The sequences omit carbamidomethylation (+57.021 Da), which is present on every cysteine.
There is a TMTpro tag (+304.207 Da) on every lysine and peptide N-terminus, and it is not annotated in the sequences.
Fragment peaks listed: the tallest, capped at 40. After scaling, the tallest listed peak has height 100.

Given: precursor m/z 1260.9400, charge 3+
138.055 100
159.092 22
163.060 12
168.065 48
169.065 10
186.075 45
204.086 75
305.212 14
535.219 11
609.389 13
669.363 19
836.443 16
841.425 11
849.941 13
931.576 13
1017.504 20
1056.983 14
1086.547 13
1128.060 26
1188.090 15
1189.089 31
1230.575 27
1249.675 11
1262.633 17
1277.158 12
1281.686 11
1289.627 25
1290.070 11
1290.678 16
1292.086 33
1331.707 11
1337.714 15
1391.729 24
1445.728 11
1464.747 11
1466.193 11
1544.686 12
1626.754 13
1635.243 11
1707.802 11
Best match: LQGLENWGQDPGVSAN[Glycan:HexNAc2Hex4Fuc1]ASK as its M+1 isotope, probability 90%
PTMs: an N-glycan of composition HexNAc2Hex4Fuc1 on N16 | Molecular formula: C146[13C]14H257N29[15N]4O70 | Theoretical neutral mass: 3778.7916 Da | Backbone bonds with an ion: 4 of 18 | From protein: Pre-B-cell leukemia transcription factor-interacting protein 1 (PBXIP1, Q96AQ6) | Observed mass: 3779.798 Da (M+1 peak)
Ion assignments: 138.06 -> ox HexNAc fragment | 159.09 -> W immonium | 168.07 -> ox HexNAc-2H2O | 186.08 -> ox HexNAc-H2O | 204.09 -> ox HexNAc | 305.21 -> whole tag | 609.39 -> y3 | 1017.50 -> y17^2+ | 1249.68 -> y10 | 1391.73 -> Y1^2+ | 1445.73 -> b10 | 1464.75 -> Y1+Fuc^2+

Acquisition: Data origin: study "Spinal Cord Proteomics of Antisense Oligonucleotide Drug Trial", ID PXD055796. The sample was prepared from Homo sapiens. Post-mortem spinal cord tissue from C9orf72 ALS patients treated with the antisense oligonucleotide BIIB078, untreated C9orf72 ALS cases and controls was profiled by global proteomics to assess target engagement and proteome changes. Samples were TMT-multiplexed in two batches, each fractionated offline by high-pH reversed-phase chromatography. Conditions of this sample: run type: fraction series; material: spinal cord tissue; extract: high-pH reversed-phase peptide fraction; fraction: 87. Proteolysis: trypsin. The instrument in this experiment was Orbitrap Astral; ions were fragmented by HCD.